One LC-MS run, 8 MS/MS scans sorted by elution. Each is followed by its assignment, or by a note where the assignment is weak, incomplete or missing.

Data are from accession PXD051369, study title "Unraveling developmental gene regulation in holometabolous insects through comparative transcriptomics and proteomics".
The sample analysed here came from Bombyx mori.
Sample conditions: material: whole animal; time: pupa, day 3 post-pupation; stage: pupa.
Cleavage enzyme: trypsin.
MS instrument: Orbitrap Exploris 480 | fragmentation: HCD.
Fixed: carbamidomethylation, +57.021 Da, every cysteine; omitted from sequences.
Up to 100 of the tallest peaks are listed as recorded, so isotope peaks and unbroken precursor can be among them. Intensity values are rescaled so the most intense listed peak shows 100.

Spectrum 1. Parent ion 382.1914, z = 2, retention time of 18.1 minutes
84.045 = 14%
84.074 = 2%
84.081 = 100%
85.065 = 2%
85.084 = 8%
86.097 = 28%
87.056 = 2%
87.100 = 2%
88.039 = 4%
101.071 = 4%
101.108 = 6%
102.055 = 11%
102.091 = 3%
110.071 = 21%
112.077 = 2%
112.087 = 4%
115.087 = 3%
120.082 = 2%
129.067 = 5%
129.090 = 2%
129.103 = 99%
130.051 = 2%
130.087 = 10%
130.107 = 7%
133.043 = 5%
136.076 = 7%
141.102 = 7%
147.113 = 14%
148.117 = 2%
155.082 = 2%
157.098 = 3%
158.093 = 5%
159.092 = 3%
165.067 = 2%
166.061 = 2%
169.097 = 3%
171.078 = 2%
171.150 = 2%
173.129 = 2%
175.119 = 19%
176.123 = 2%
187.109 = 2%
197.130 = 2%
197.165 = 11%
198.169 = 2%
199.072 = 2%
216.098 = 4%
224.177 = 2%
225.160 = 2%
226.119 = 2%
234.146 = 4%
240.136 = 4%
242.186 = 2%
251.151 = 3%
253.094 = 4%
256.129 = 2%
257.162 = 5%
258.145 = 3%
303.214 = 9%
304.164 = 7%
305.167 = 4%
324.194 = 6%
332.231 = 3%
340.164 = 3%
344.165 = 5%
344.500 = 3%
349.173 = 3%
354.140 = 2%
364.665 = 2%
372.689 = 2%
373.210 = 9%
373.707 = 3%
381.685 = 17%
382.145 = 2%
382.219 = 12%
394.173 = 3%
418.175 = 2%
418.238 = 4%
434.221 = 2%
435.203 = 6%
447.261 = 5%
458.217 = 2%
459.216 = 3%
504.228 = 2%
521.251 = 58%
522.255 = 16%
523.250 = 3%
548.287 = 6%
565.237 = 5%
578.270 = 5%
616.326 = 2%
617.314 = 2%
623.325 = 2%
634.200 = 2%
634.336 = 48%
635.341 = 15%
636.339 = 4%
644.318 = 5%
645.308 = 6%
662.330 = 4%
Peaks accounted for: 147.113 is y1 +K, 634.336 is y6, 258.145 is b2 +EK, 418.175 is b3 +C, 129.103 is y1-H2O, 130.087 is y1-NH3, 187.109 is y2-NH3, 257.162 is y3-H2O, 617.314 is y6-NH3, 240.136 is b2-H2O, 102.055 is a1, 84.045 is immonium E-H2O, 84.081 is immonium K-NH3, 101.108 is immonium K, 133.043 is immonium C(cam), 85.084 is immonium K-NH3 isotope, 130.107 is y1-H2O isotope, 148.117 is y1 isotope, 635.341 is y6 isotope, 636.339 is y6 2nd isotope
Sequence: EKCAAGK, long shot

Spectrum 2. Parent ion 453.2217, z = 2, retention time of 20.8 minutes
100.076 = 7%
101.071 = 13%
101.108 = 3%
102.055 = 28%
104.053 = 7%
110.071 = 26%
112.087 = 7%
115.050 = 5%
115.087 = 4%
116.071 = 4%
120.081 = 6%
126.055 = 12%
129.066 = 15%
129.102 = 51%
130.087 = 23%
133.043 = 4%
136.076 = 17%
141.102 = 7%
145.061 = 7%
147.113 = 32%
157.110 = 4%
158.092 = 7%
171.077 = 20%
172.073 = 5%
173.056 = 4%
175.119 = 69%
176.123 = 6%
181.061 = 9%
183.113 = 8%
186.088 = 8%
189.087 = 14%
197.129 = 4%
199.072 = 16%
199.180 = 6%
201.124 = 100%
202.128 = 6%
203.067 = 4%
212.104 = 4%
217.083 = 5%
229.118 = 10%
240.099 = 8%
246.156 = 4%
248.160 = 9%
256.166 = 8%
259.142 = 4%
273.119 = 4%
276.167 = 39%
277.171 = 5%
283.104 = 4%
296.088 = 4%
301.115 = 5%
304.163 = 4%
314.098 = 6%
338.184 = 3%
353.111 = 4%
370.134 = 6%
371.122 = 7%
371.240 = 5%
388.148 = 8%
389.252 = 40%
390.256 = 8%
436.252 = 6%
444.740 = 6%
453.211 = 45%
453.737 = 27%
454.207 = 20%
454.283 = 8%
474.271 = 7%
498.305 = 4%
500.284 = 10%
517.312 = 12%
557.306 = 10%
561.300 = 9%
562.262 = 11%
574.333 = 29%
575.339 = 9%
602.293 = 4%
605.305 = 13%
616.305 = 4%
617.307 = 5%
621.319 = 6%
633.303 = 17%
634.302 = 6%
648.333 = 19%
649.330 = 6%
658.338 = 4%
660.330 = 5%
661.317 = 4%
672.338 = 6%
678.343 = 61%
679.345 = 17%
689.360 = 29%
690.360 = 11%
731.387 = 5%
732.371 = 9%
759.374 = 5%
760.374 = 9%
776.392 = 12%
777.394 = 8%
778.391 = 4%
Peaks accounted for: 175.119 is y1 +R, 304.163 is y2 +E, 474.271 is y4 +GL, 561.300 is y5 +S, 648.333 is y6 +S, 776.392 is y7 +Q, 157.110 is y1-H2O, 158.092 is y1-NH3, 240.099 is b2-H2O, 102.055 is a1, 101.071 is immonium Q, 112.087 is immonium R-NH3, 176.123 is y1 isotope, 777.394 is y7 isotope, 778.391 is y7 2nd isotope
Sequence: EQSSGLER, very likely

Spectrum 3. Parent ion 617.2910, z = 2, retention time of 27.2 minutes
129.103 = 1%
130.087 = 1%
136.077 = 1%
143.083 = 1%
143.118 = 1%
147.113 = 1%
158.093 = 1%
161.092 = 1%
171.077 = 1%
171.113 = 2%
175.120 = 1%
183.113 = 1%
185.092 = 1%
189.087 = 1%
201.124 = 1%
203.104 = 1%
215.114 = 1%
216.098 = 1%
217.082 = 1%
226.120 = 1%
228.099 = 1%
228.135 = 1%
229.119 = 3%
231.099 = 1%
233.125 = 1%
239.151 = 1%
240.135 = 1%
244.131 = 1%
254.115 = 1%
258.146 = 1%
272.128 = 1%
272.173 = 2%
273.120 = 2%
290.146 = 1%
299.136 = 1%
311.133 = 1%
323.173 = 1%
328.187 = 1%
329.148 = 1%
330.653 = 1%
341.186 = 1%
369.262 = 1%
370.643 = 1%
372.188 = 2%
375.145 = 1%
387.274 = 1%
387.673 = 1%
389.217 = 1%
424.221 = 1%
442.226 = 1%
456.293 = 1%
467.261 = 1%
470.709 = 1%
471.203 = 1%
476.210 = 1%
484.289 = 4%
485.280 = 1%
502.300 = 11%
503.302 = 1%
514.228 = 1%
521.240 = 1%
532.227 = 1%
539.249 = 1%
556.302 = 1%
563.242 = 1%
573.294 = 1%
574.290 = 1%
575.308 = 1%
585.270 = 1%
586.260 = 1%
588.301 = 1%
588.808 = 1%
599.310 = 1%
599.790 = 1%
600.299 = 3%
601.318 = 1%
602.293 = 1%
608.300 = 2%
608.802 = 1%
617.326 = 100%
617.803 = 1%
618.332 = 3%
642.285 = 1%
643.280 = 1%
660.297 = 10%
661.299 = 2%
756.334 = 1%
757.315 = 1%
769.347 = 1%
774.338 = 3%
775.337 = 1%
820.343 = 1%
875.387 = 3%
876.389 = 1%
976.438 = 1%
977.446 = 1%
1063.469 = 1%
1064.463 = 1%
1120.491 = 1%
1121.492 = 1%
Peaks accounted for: nothing assigned
Sequence: unknown

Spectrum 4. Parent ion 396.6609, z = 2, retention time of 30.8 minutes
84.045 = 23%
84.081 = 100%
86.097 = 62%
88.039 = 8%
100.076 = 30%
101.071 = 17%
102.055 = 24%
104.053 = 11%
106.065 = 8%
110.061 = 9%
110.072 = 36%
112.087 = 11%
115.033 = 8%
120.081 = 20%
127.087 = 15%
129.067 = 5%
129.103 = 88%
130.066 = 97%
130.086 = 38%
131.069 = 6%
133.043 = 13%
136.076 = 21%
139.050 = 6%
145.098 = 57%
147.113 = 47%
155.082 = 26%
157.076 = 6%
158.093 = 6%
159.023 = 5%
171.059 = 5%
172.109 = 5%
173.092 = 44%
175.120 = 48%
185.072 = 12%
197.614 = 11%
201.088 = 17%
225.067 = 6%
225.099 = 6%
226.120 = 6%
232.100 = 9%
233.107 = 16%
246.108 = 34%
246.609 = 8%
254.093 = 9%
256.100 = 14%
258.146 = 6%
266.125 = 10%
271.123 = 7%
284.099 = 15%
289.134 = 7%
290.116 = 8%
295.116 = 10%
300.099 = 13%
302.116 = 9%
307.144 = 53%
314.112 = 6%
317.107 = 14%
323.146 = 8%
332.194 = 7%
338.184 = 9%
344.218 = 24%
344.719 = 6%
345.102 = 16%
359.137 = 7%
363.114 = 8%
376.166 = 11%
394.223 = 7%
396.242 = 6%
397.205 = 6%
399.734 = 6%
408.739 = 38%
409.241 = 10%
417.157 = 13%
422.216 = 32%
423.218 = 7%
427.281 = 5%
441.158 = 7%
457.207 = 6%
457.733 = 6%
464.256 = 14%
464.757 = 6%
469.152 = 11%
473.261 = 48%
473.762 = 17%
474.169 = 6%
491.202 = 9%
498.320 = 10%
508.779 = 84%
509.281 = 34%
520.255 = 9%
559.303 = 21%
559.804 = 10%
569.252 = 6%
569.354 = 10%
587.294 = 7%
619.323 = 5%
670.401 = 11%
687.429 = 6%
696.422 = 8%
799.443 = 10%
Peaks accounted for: nothing assigned
Sequence: unassigned

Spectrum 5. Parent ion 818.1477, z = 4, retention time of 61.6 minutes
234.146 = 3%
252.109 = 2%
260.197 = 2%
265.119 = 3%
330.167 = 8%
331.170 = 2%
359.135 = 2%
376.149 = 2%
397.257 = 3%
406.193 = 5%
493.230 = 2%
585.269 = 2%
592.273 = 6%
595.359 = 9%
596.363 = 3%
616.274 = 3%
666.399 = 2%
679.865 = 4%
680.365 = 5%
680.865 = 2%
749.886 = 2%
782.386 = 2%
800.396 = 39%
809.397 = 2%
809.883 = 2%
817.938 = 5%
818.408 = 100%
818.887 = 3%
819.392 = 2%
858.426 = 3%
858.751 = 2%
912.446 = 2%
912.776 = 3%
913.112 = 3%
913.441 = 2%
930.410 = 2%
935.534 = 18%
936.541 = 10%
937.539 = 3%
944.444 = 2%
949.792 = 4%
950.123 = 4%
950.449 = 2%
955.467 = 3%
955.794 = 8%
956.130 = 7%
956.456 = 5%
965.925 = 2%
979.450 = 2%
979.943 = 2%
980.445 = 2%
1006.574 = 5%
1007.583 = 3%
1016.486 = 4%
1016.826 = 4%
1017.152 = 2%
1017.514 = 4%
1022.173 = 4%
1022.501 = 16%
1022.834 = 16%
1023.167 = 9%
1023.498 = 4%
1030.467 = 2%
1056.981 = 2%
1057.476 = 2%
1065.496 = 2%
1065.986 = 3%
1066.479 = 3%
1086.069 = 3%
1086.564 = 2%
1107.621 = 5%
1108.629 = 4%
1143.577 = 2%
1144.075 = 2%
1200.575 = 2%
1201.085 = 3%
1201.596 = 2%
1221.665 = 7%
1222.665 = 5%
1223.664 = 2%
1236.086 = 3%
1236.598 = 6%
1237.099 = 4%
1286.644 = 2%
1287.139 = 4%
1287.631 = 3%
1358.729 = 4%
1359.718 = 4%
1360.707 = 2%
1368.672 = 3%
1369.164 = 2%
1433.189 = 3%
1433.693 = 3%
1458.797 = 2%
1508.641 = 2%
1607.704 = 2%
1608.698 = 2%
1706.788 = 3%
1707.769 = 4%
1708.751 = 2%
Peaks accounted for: nothing assigned
Sequence: no peptide assigned

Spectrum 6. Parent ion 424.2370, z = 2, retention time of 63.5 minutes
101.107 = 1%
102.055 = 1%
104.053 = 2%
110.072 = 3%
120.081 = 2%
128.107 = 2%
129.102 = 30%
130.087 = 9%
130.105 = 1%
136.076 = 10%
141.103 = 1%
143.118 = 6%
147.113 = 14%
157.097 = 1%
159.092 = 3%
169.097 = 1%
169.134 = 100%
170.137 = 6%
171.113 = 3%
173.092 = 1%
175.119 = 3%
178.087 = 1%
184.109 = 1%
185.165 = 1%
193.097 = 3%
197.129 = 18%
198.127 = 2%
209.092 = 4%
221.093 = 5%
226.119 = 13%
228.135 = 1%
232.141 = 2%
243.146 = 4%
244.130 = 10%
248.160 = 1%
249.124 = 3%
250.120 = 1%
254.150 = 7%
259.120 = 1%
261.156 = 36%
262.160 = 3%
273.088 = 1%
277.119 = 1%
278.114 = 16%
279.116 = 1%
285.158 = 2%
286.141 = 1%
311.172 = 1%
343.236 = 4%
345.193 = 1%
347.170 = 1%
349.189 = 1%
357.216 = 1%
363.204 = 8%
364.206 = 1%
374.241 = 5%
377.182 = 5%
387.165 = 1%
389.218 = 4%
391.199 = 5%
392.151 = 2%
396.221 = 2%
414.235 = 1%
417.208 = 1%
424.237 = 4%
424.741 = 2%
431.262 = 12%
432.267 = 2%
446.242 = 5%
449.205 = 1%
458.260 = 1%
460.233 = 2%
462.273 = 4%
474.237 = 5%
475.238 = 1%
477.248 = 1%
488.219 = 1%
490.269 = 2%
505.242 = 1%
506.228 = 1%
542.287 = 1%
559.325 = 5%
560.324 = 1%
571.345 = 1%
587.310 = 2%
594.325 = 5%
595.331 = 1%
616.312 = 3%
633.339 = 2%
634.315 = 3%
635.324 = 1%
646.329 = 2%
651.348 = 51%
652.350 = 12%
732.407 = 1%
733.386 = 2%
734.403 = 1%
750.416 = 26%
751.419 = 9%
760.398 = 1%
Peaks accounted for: nothing assigned
Sequence: unknown

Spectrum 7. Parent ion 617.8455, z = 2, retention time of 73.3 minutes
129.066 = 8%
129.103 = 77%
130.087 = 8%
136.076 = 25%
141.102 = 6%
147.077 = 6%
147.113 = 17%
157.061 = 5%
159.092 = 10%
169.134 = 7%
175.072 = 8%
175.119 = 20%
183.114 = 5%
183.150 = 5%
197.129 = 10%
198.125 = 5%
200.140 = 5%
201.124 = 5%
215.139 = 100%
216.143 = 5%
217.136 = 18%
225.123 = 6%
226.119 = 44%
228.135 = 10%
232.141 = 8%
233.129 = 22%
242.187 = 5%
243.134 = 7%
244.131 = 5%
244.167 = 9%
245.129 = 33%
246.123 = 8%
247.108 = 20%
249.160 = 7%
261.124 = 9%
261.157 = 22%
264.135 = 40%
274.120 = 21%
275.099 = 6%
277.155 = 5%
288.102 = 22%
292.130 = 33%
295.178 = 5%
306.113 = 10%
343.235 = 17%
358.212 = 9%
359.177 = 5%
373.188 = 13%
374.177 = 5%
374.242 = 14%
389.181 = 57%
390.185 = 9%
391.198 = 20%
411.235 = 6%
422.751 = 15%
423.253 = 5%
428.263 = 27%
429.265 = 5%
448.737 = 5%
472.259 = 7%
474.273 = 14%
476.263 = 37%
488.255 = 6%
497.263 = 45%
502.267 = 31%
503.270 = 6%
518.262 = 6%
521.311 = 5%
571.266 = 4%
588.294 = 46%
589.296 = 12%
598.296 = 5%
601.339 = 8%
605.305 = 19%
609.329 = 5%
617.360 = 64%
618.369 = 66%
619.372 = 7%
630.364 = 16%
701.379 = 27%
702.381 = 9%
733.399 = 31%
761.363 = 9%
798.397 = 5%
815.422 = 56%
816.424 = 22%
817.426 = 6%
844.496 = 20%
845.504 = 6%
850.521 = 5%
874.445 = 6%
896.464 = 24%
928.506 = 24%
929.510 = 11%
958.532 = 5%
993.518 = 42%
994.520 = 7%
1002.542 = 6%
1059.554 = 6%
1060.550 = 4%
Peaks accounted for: 215.139 is y2 +PV, 343.235 is y3 +K, 844.496 is y7, 422.751 is y7^2+, 292.130 is b2 +QY, 391.198 is b3 +V, 488.255 is b4 +P, 197.129 is y2-H2O, 274.120 is b2-H2O, 373.188 is b3-H2O, 598.296 is b5-H2O, 761.363 is b6-H2O, 874.445 is b7-H2O, 1002.542 is b8-H2O, 502.267 is b8-NH3^2+, 264.135 is a2, 609.329 is p-NH3^2+, 389.181 is int(PQY), 630.364 is int(PQYIK), 136.076 is immonium Y, 216.143 is y2 isotope, 390.185 is int(PQY) isotope, 423.253 is y7^2+ isotope, 845.504 is y7 isotope
Sequence: QYVPQYIKPV, likely
Probable second peptide in the scan: SSMLNICPVGR/2 at m/z 617.31, with 175.072 is b2, 175.119 is y1, 232.141 is y2, 306.113 is b3, 428.263 is y4, 588.294 is y5, 701.379 is y6, 815.422 is y7, 928.506 is y8, 1059.554 is y9

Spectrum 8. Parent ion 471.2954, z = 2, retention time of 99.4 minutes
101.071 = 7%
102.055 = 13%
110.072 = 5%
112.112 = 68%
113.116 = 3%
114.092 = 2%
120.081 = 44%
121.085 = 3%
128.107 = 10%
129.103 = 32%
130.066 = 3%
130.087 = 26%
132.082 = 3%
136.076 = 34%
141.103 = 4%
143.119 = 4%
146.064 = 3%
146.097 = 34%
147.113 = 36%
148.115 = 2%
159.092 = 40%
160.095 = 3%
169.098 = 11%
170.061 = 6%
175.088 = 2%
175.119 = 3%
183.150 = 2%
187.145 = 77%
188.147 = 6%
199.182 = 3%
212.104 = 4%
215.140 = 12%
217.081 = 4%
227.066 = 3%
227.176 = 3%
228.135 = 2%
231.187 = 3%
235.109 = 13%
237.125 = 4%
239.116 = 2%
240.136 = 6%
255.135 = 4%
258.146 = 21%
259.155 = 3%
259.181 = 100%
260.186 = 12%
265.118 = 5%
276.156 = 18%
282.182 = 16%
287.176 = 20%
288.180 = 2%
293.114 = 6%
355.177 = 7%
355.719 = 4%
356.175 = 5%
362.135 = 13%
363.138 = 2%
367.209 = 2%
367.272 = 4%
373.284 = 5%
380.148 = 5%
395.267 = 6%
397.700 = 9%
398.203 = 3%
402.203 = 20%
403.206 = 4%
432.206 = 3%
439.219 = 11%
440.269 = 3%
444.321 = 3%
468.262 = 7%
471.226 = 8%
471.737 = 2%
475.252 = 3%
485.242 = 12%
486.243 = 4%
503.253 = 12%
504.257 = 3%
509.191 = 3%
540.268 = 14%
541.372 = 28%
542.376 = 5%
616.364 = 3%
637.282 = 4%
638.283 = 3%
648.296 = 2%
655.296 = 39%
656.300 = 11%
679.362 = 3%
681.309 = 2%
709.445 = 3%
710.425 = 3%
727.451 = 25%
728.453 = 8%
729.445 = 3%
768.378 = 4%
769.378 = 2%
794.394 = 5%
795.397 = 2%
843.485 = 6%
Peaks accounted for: 147.113 is y1 +K, 373.284 is y3 +IL, 444.321 is y4 +A, 541.372 is y5 +P, 727.451 is y6 +W, 215.140 is b2 +TL, 129.103 is y1-H2O, 130.087 is y1-NH3, 710.425 is y6-NH3, 355.719 is y6-NH3^2+, 187.145 is a2, 282.182 is int(PAI), 355.177 is int(WPA), 395.267 is int(PAIL), 468.262 is int(LWPA), 159.092 is immonium W, 148.115 is y1 isotope, 160.095 is immonium W isotope, 188.147 is a2 isotope, 542.376 is y5 isotope, 728.453 is y6 isotope
Sequence: TLWPAILK, likely